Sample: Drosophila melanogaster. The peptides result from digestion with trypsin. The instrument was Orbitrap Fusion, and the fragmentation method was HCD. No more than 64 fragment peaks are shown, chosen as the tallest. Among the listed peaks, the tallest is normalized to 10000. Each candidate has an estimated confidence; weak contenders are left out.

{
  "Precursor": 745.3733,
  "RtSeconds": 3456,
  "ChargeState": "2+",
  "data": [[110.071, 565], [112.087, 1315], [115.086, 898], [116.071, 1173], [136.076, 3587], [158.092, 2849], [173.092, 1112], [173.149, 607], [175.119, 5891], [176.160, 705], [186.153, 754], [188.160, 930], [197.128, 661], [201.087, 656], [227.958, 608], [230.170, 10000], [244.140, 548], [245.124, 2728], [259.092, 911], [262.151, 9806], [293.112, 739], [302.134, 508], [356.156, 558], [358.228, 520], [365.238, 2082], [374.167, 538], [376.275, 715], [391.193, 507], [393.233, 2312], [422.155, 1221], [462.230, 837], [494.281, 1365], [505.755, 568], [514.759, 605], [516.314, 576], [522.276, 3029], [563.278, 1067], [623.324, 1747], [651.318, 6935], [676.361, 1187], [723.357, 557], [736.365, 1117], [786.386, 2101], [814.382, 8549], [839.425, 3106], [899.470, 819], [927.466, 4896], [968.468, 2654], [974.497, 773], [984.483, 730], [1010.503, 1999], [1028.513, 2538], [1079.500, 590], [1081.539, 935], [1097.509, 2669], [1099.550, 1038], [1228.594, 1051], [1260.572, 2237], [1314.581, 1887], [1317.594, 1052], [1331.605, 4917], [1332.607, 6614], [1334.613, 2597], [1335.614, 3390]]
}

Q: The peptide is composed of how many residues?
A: It has 10 residues.

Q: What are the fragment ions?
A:
- y1 +R, 175.119
- y2 +S, 262.151
- y3 +E, 391.193
- y4 +A, 462.230
- y5 +T, 563.278
- y6 +L, 676.361
- y7 +Y, 839.425
- y8 +E, 968.468
- y9 +E, 1097.509
- b1 +[TMT6plex]-Y, 393.233
- b2 +E, 522.276
- b3 +E, 651.318
- b4 +Y, 814.382
- b5 +L, 927.466
- b6 +T, 1028.513
- b7 +A, 1099.550
- b8 +E, 1228.594
- y1-NH3, 158.092
- y2-H2O, 244.140
- y2-NH3, 245.124
- y3-NH3, 374.167
- y9-H2O, 1079.500
- b6-H2O, 1010.503
- b7-H2O, 1081.539
- a1, 365.238
- a2, 494.281
- a3, 623.324
- a4, 786.386
- a5, 899.470
- prec-H2O++, 736.365
- int. TA, 173.092
- int. AE, 201.087
- int. EE, 259.092
- int. EY, 293.112
- int. TAE, 302.134
- int. EEY, 422.155
- immonium R-NH3, 112.087
- immonium Y, 136.076
- intact tag, 230.170

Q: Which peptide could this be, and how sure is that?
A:
1. [TMT6plex]-YEEYLTAESR [99%]

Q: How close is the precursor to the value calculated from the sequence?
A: The m/z should be 745.3722 in theory, so the error is +1.4 ppm.

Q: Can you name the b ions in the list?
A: b1, b2, b3, b4, b5, b6, b7 and b8.